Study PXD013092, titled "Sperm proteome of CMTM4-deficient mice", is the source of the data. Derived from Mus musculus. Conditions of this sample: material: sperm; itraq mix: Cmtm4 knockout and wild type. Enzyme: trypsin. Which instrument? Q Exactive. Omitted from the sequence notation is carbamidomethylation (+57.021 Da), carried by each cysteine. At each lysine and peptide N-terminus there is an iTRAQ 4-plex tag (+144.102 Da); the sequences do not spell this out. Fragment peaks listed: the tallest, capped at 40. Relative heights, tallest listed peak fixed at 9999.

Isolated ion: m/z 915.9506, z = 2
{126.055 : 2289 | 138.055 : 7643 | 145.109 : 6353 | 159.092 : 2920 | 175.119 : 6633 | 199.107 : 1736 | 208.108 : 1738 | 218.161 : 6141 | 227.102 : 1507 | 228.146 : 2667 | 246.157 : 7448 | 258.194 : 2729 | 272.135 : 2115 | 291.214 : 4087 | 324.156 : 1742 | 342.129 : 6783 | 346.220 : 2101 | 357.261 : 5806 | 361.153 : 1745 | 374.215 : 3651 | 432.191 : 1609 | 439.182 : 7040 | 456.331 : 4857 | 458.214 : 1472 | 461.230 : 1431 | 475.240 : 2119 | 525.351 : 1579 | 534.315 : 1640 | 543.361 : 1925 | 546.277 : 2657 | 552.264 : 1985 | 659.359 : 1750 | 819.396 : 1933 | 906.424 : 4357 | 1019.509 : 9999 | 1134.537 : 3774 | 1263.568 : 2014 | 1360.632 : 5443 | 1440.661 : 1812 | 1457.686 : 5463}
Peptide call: TQPPEDISCIAWNR
Match confidence: 99%
Also possible: -
Modifications: only the fixed ones | Formula: C76[13C]3H123N22[15N]O25S | Precursor mass error: +0.8 ppm | Explained intensity: 73% | Bonds covered: 12 of 13 | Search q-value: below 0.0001 | Protein's organism: Mus musculus | Residues whose order the peaks leave open: W12-N13
What each peak is:
{126.055 : 2289 [?] | 138.055 : 7643 [?] | 145.109 : 6353 [whole tag] | 159.092 : 2920 [Imm-W] | 175.119 : 6633 [y1+] | 199.107 : 1736 [internal PE-CO] | 208.108 : 1738 [?] | 218.161 : 6141 [a1+] | 227.102 : 1507 [internal PE] | 228.146 : 2667 [?] | 246.157 : 7448 [b1+] | 258.194 : 2729 [?] | 272.135 : 2115 [y2-NH3+] | 291.214 : 4087 [?] | 324.156 : 1742 [internal PPE] | 342.129 : 6783 [internal PED] | 346.220 : 2101 [a2+] | 357.261 : 5806 [?] | 361.153 : 1745 [internal ISC] | 374.215 : 3651 [b2+] | 432.191 : 1609 [internal SCIA] | 439.182 : 7040 [internal PPED] | 456.331 : 4857 [?] | 458.214 : 1472 [y3-NH3+] | 461.230 : 1431 [?] | 475.240 : 2119 [y3+] | 525.351 : 1579 [?] | 534.315 : 1640 [?] | 543.361 : 1925 [?] | 546.277 : 2657 [y4+] | 552.264 : 1985 [internal PPEDI] | 659.359 : 1750 [y5+] | 819.396 : 1933 [y6+] | 906.424 : 4357 [y7+] | 1019.509 : 9999 [y8+] | 1134.537 : 3774 [y9+] | 1263.568 : 2014 [y10+] | 1360.632 : 5443 [y11+] | 1440.661 : 1812 [y12-NH3+] | 1457.686 : 5463 [y12+]}